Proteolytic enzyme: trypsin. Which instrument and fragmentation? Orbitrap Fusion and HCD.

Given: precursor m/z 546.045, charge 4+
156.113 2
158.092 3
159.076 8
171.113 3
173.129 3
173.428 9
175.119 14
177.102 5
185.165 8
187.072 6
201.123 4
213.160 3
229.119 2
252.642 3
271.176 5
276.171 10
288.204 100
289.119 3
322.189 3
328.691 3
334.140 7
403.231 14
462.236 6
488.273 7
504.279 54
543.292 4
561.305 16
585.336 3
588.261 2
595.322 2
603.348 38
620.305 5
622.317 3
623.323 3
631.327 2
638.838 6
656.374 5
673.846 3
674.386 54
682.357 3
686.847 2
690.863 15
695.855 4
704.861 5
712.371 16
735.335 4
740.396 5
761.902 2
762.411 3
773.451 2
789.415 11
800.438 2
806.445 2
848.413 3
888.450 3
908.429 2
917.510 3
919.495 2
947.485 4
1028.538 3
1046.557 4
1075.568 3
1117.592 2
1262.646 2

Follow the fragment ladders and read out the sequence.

The precursor ion (m/z 546.045, charge 4+) has a neutral mass of 2180.151 Da.

y series read C-terminus first; origin at water plus a proton (19.018):
y1 175.119: +156.101 = R
y2 288.204: +113.085 = L/I
y3 403.231: +115.027 = D
y4 504.279: +101.048 = T
y5 603.348: +99.069 = V
y7 773.451: +170.103 = possibly A + V, or G + L/I (order not shown)
From the end of the y ladder to the whole peptide (MH+): 1407.71 = residues not identified by this step

Series: b; read from: N-terminus; start: a proton (1.007):
b? 187.072: +186.065 = possibly W, or A + D, or E + G (order not shown)
b? 334.140: +147.068 = F
b? 462.236: +128.096 = K
b? 561.305: +99.069 = V
b? 674.386: +113.081 = L/I
b? 789.415: +115.029 = D
b? 917.510: +128.095 = K
b? 1046.557: +129.047 = E

Across the two ladders, b 1046.557 to the complement of y 773.451: 362.16 = residues not identified by this step

Partial sequence: <186.065>FKVLDKE<362.16><170.103>VTDLR. Mass does not tell L from I, so L stands for either.

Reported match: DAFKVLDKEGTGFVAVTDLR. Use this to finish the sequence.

186.065 = DA (calculated 186.064)
362.16 = GTGF (calculated 362.159)
170.103 = VA (calculated 170.106)
Calculated mass 2180.148 Da; observed 2180.151 Da.

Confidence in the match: 0.99
Matched peaks:
158.092 y_1-NH3
159.076 a_2
171.113 int. VA
173.129 int. VT-CO
175.119 y_1
185.165 int. VL-CO
187.072 b_2
201.123 int. VT
213.160 int. VL
229.119 int. LD
252.642 y_4^2
271.176 y_2-NH3
276.171 int. FK
288.204 y_2
328.691 b_6-H2O^2
334.140 b_3
403.231 y_3
462.236 b_4
504.279 y_4
543.292 b_5-H2O
561.305 b_5
585.336 y_5-H2O
603.348 y_5
622.317 b_12-H2O^2
631.327 b_12^2
656.374 b_6-H2O
674.386 b_6
695.855 b_13-H2O^2
704.861 b_13^2
773.451 y_7
789.415 b_7
917.510 b_8
947.485 b_18^2
1028.538 b_9-H2O
1046.557 b_9
1117.592 y_11-H2O